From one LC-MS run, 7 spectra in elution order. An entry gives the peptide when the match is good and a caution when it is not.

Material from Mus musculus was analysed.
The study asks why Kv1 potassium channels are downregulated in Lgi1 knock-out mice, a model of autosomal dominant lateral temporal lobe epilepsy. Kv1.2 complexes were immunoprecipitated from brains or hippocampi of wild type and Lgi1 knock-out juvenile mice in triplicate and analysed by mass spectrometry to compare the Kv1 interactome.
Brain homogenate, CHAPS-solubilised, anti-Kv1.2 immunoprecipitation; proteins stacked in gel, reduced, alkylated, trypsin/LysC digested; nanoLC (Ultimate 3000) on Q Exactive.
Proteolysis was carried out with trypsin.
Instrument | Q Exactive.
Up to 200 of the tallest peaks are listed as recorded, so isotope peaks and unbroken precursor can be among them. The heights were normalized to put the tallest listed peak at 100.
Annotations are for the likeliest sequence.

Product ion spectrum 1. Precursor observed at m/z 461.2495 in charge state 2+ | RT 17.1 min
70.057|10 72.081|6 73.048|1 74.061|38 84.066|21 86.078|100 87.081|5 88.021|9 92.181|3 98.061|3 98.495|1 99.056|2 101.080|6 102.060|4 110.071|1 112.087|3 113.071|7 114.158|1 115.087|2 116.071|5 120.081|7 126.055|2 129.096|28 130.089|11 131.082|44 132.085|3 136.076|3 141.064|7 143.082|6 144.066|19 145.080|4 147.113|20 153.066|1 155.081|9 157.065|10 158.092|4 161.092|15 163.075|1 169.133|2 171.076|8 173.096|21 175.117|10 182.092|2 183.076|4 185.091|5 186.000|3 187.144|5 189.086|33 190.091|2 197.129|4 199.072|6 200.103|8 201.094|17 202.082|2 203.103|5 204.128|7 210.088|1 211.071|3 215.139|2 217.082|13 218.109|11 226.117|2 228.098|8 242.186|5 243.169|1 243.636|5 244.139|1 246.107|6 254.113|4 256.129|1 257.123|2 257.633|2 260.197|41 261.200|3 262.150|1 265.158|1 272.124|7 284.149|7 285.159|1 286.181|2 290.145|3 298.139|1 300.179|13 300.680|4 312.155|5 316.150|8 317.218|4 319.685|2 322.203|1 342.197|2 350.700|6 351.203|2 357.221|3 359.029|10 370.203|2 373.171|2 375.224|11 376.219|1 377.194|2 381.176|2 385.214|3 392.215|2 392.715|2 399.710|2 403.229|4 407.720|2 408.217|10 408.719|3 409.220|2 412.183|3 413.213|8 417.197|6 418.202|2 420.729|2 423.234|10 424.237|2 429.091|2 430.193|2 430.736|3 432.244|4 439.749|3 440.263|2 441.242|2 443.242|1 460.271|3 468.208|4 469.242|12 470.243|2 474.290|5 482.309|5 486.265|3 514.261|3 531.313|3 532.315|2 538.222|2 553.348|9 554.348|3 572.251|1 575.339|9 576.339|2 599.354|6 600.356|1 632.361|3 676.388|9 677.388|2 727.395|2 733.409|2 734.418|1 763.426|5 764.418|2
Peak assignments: no ion series assigned
Proposed peptide: unidentified

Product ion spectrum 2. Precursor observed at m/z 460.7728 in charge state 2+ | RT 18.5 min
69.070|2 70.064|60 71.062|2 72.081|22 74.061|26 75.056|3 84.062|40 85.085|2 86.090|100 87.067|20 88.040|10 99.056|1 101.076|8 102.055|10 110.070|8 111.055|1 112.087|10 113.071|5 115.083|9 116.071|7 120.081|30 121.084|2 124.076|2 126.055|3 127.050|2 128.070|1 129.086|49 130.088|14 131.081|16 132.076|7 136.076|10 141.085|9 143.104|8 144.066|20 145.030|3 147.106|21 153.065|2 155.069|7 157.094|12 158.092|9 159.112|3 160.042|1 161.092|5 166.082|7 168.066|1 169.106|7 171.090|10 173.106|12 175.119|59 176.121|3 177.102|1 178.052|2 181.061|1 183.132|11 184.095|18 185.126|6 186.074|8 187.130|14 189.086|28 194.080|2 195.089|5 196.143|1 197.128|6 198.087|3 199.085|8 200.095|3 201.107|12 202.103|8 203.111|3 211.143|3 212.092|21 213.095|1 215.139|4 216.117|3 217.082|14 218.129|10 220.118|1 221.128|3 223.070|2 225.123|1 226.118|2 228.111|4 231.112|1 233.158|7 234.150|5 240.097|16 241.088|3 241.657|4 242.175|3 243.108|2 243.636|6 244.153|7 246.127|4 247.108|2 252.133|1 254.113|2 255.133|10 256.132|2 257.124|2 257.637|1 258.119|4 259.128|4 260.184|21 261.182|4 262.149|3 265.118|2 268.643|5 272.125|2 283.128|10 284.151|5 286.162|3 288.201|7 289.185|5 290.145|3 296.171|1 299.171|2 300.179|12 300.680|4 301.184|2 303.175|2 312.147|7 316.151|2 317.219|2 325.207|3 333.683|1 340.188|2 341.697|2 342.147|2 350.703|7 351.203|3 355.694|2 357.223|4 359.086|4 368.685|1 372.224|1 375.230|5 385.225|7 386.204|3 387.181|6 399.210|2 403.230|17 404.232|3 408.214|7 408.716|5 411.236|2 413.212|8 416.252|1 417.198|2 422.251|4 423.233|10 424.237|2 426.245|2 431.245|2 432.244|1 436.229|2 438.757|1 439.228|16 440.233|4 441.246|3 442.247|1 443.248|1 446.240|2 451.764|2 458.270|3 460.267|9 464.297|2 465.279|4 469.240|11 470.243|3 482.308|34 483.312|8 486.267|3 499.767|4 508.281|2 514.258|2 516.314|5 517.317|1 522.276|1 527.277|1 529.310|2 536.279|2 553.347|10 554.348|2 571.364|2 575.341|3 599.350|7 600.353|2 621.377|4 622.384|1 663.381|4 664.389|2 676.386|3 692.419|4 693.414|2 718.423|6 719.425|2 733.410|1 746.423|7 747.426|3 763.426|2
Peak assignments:
  74.061 a1
  112.087 imm(R-17)
  158.092 y1-17
  175.119 y1
  176.121 y1 13C
  221.128 b4-17^2+
  288.201 y2
  357.223 y3-18
  375.230 y3
  441.246 b4-17
  442.247 b4-17 13C
  451.764 parent-17^2+
  458.270 b4
  460.267 parent^2+
  575.341 y5
Proposed peptide: TRSLSSLR picked at isotope +1
Probability: 0.40
Competing matches: PGRGAPPLR (0.05)

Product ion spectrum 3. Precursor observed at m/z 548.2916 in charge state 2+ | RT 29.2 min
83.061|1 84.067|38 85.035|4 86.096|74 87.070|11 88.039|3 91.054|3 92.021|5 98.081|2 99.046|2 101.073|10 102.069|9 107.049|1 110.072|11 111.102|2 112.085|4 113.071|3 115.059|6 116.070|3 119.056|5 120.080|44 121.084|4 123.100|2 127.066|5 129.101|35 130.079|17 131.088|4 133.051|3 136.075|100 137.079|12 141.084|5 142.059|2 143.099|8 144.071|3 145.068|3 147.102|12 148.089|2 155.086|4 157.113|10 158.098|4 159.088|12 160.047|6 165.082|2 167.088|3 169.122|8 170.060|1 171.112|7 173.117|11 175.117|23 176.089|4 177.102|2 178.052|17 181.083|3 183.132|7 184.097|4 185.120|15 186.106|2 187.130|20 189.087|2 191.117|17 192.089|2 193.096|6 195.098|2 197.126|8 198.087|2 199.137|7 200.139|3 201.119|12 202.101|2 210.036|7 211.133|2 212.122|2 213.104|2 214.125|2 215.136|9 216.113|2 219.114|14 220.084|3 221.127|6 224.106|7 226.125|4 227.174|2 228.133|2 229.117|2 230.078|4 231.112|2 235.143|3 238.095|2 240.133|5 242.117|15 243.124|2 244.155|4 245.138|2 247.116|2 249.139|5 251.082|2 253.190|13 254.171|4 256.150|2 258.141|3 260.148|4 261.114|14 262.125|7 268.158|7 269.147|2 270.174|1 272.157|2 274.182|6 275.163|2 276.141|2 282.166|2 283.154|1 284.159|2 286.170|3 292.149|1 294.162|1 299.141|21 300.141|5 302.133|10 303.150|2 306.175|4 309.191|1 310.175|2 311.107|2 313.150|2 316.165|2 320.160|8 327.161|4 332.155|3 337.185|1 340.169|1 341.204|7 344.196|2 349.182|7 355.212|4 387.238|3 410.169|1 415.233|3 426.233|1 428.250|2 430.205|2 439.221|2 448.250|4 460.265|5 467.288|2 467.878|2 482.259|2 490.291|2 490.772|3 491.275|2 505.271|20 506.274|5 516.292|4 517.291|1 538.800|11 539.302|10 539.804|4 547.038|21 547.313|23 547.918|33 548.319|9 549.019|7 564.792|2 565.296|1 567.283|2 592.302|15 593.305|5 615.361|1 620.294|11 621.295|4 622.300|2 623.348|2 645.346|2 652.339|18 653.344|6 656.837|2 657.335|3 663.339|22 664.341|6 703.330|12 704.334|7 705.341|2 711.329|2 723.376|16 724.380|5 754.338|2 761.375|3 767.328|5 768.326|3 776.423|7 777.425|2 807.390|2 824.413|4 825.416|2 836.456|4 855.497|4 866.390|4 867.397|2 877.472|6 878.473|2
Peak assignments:
  86.096 imm(L/I)
  112.085 imm(R-17)
  120.080 imm(F)
  121.084 imm(F) 13C
  175.117 y1
  332.155 y3-17
  349.182 y3
  426.233 b5-18
  448.250 y4
  505.271 y5
  506.274 y5 13C
  652.339 y6
  653.344 y6 13C
  723.376 y7
  724.380 y7 13C
  836.456 y8
Proposed peptide: ASTLAFGVSSR
Probability: 0.75

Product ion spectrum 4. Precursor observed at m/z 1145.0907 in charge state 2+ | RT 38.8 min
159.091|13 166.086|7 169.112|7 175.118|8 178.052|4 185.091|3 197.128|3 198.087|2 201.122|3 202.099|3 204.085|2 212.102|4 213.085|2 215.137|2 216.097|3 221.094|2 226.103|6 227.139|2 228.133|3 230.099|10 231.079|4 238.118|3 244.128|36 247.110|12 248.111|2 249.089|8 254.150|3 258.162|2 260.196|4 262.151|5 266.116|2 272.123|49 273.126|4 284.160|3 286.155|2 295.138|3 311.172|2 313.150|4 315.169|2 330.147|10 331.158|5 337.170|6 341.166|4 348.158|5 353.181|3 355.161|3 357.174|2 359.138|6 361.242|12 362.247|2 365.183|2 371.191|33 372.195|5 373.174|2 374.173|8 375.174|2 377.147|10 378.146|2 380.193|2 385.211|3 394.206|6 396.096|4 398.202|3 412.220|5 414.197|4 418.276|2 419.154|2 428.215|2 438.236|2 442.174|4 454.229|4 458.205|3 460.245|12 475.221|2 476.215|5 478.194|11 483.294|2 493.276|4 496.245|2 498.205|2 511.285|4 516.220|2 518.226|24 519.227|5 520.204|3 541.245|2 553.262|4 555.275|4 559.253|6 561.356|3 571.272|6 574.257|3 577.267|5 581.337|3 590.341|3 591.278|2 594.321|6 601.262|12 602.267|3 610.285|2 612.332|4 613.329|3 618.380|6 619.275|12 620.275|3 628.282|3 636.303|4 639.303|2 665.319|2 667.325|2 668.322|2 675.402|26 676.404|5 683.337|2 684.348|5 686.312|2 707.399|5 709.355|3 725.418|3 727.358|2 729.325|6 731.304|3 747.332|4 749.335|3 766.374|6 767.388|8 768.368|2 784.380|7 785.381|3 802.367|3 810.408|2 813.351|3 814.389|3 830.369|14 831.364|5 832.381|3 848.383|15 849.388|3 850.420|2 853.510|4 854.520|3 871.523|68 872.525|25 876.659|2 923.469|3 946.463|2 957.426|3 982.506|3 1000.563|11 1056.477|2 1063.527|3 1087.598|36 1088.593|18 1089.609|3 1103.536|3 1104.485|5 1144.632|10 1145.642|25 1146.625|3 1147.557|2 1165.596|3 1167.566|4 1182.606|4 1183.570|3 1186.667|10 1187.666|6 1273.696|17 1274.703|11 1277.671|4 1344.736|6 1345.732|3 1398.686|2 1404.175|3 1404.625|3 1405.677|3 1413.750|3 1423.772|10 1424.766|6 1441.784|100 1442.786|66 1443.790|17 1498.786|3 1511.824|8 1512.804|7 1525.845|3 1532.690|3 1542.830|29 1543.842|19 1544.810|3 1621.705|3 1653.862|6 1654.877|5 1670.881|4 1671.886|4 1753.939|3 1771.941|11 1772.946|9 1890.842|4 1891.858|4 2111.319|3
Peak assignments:
  197.128 PV internal
  198.087 GGT-18 internal
  201.122 TV internal
  215.137 TI internal
  216.097 GGT internal
  221.094 M[Oxidation]T-28 internal
  231.079 M[Oxidation]T-18 internal
  244.128 a2
  247.110 VM[Oxidation] internal
  249.089 M[Oxidation]T internal
  254.150 PVG internal
  260.196 y2
  272.123 b2
  273.126 b2 13C
  311.172 PVGG internal
  313.150 TQT-18 internal
  330.147 VM[Oxidation]T-18 internal
  331.158 TQT internal
  348.158 VM[Oxidation]T internal
  353.181 b3-18
  357.174 TPAS internal
  359.138 M[Oxidation]TQ-18 internal
  361.242 y3
  362.247 y3 13C
  371.191 b3
  372.195 b3 13C
  377.147 M[Oxidation]TQ internal
  398.202 QTPA internal
  412.220 PVGGT internal
  428.215 TQTP internal
  454.229 b4-64
  476.215 VM[Oxidation]TQ internal
  478.194 M[Oxidation]TQT internal
  511.285 PVGGTV internal
  518.226 b4
  519.227 b4 13C
  555.275 b5-64
  561.356 y5
  571.272 PASVSE internal
  591.278 a5
  601.262 b5-18
  602.267 b5-18 13C
  618.380 y6
  619.275 b5
  620.275 b5 13C
  675.402 y7
  676.404 y7 13C
  683.337 b6-64
  729.325 b6-18
  747.332 b6
  784.380 b7-64
  785.381 b7-64 13C
  830.369 b7-18
  848.383 b7
  849.388 b7 13C
  853.510 y9-18
  854.520 y9-18 13C
  871.523 y9
  872.525 y9 13C
  1000.563 y10
  1087.598 y11
  1088.593 y11 13C
  1186.667 y12
  1187.666 y12 13C
  1273.696 y13
  1274.703 y13 13C
  1344.736 y14
  1345.732 y14 13C
  1423.772 y15-18
  1424.766 y15-18 13C
  1441.784 y15
  1442.786 y15 13C
  1443.790 y15 13C2
  1542.830 y16
  1543.842 y16 13C
  1653.862 y17-17
  1654.877 y17-17 13C
  1670.881 y17
  1671.886 y17 13C
  1753.939 y18-18
  1771.941 y18
  1772.946 y18 13C
Proposed peptide: [Carbamidomethyl]-DVVM[Oxidation]TQTPASVSEPVGGTVTIK
Probability: 0.65
Competing matches: D[Carbamidomethyl]VVM[Oxidation]TQTPASVSEPVGGTVTIK (0.10)

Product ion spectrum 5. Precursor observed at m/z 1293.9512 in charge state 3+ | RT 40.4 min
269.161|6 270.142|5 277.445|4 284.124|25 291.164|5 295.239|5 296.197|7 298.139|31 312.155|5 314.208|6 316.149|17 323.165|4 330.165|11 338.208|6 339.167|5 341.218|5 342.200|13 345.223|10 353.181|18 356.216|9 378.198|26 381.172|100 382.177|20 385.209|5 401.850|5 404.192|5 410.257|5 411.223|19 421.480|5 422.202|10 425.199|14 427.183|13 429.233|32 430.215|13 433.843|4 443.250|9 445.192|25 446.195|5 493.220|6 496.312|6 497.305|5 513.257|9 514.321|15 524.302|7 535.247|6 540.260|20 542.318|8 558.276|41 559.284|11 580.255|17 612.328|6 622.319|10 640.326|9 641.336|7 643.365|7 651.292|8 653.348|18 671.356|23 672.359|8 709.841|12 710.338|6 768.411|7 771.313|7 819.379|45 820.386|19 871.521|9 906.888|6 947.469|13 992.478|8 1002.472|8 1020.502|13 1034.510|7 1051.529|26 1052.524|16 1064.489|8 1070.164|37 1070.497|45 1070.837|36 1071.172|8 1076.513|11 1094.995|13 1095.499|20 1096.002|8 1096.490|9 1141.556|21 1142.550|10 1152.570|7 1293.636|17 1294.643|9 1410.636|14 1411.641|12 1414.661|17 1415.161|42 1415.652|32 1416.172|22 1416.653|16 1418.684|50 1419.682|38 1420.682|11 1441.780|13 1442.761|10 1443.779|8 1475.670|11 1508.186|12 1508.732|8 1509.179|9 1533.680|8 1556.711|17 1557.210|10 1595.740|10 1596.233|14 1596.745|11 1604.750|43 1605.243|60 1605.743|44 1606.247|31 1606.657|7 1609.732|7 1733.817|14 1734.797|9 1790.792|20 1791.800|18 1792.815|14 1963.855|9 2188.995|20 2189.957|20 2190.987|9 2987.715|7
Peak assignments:
  284.124 PGE internal
  291.164 y3
  298.139 LDS-18 internal
  312.155 SLE-18 internal
  314.208 a3
  316.149 LDS internal
  330.165 SLE internal
  339.167 PGPS internal
  342.200 b3
  378.198 y4
  411.223 b4-18
  429.233 b4
  445.192 DSLE internal
  446.195 DSLE internal 13C
  493.220 y5
  514.321 a5
  524.302 b5-18
  535.247 PPGEPG internal
  542.318 b5
  580.255 y6
  643.365 a6
  651.292 y7
  653.348 b6-18
  671.356 b6
  672.359 b6 13C
  709.841 y14^2+
  710.338 y14^2+ 13C
  768.411 b7
  819.379 y9
  820.386 y9 13C
  947.469 y10
  1051.529 b10
  1052.524 b10 13C
  1076.513 y11
  1094.995 y21^2+
  1095.499 y21^2+ 13C
  1096.002 y21^2+ 13C2
  1414.661 y28^2+
  1415.161 y28^2+ 13C
  1415.652 y28^2+ 13C2
  1418.684 y14
  1419.682 y14 13C
  1420.682 y14 13C2
  1533.680 y15
  1595.740 y32-18^2+
  1596.233 y32-18^2+ 13C
  1596.745 y32-18^2+ 13C2
  1604.750 y32^2+
  1605.243 y32^2+ 13C
  1605.743 y32^2+ 13C2
  1606.247 y32^2+ 13C3
  1733.817 y17
  2188.995 y21
Proposed peptide: LLDSLEPPGEPGPSTSIPENDTVDGREEKPAASDSSGK picked at isotope +1
Probability: 0.60
Competing matches: LLDSLEPPGEPGPSTSIPEN[Deamidated]DTVDGREEKPAASDSSGK (0.20)

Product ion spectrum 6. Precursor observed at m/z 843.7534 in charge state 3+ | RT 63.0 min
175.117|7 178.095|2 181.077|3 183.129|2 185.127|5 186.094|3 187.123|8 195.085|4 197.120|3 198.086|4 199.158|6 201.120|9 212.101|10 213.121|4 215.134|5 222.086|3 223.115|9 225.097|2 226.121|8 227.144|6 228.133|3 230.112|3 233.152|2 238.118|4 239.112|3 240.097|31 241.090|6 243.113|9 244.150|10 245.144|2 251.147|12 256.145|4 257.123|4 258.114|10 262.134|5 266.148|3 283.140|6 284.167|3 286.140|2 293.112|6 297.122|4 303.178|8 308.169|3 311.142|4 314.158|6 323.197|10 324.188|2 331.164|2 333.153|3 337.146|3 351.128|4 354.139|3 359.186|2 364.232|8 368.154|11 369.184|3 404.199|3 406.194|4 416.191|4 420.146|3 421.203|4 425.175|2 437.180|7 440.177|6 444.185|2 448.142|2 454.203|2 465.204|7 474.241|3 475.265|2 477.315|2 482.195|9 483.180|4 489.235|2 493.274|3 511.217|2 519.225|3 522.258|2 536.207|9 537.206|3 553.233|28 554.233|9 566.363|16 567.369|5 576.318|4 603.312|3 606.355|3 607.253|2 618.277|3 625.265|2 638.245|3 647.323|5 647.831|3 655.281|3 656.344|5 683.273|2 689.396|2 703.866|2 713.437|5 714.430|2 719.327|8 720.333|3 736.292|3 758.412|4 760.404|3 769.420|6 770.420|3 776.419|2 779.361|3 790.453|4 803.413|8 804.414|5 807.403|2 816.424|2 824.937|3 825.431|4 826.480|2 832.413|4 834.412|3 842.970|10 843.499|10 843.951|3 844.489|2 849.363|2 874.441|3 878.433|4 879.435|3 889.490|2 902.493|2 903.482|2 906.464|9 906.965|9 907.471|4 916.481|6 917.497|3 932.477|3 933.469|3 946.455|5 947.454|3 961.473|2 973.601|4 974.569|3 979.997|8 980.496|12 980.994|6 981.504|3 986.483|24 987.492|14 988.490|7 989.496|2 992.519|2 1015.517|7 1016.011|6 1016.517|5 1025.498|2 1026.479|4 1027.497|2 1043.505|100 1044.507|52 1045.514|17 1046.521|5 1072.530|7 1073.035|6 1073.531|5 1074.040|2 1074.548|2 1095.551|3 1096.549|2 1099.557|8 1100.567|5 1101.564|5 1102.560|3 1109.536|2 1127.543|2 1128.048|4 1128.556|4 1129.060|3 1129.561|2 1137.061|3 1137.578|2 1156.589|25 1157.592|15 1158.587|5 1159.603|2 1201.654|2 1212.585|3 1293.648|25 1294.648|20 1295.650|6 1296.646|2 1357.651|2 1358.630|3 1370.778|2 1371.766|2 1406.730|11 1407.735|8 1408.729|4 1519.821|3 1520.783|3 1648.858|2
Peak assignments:
  175.117 y1
  212.101 PN internal
  228.133 NL internal
  230.112 a2
  240.097 b2-18
  251.147 LH internal
  257.123 QQ internal
  293.112 YE internal
  303.178 y2
  333.153 NAF internal
  364.232 ILH internal
  368.154 b3-18
  406.194 YEI internal
  440.177 FYE internal
  477.315 ILHL internal
  482.195 b4-18
  483.180 b4-17
  493.274 EILH internal
  511.217 AFYE internal
  522.258 y8^2+
  553.233 b5-18
  554.233 b5-18 13C
  618.277 y4
  647.323 y10^2+
  647.831 y10^2+ 13C
  703.866 y11^2+
  719.327 y5
  720.333 y5 13C
  760.404 y12^2+
  816.424 y13-17^2+
  824.937 y13^2+
  825.431 y13^2+ 13C
  832.413 y6
  906.464 y14^2+
  906.965 y14^2+ 13C
  907.471 y14^2+ 13C2
  946.455 y7
  947.454 y7 13C
  979.997 y15^2+
  980.496 y15^2+ 13C
  980.994 y15^2+ 13C2
  1015.517 y16^2+
  1016.011 y16^2+ 13C
  1016.517 y16^2+ 13C2
  1025.498 y8-18
  1026.479 y8-17
  1043.505 y8
  1044.507 y8 13C
  1045.514 y8 13C2
  1046.521 y8 13C3
  1072.530 y17^2+
  1073.035 y17^2+ 13C
  1073.531 y17^2+ 13C2
  1074.040 y17^2+ 13C3
  1127.543 y18-18^2+
  1128.048 y18-17^2+
  1128.556 y18-17^2+ 13C
  1129.060 y18-17^2+ 13C2
  1129.561 y18-17^2+ 13C3
  1156.589 y9
  1157.592 y9 13C
  1158.587 y9 13C2
  1293.648 y10
  1294.648 y10 13C
  1295.650 y10 13C2
  1296.646 y10 13C3
  1406.730 y11
  1407.735 y11 13C
  1408.729 y11 13C2
  1519.821 y12
  1648.858 y13
Proposed peptide: EQQNAFYEILHLPNLTE[Carbamidomethyl]EQR
Probability: 0.40
Competing matches: EQQNAFYEILHLPNLTEE[Carbamidomethyl]QR (0.35)

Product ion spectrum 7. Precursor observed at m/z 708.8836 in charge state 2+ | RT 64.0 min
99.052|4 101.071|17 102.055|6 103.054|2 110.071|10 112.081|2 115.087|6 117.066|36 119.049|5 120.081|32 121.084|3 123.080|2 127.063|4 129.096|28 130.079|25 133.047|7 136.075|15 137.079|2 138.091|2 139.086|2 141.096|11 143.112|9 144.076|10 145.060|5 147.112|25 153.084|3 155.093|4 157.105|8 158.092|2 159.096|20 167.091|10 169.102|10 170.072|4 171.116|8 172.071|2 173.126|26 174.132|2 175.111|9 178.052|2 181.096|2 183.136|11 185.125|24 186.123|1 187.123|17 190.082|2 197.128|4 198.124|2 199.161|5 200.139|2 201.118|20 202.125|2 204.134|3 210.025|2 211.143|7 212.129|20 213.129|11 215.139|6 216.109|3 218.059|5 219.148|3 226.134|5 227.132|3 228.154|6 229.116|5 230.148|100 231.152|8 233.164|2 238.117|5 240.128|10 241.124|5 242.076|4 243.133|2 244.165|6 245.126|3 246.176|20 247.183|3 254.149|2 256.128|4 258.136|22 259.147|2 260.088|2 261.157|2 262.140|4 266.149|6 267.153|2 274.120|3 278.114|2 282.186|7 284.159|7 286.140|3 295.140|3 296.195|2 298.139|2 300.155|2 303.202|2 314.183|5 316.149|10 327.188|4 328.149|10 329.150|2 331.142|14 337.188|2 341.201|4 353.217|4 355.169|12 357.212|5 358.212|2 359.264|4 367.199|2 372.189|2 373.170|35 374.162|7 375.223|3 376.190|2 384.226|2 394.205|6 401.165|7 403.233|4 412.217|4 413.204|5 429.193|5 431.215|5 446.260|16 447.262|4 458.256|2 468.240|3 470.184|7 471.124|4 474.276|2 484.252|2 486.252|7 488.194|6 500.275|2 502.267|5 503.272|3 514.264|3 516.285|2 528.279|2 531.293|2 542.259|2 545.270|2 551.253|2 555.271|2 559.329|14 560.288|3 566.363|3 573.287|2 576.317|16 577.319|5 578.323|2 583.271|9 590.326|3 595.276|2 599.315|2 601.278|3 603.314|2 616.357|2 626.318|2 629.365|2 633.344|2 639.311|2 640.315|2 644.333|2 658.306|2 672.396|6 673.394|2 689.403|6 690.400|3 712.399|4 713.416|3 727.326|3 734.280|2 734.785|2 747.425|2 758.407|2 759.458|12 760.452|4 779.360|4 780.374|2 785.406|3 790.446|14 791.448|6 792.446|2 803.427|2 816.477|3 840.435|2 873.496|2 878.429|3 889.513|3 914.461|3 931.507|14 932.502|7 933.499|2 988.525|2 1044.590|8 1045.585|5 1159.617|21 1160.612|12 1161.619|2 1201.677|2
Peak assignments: no ion series assigned
Proposed peptide: unidentified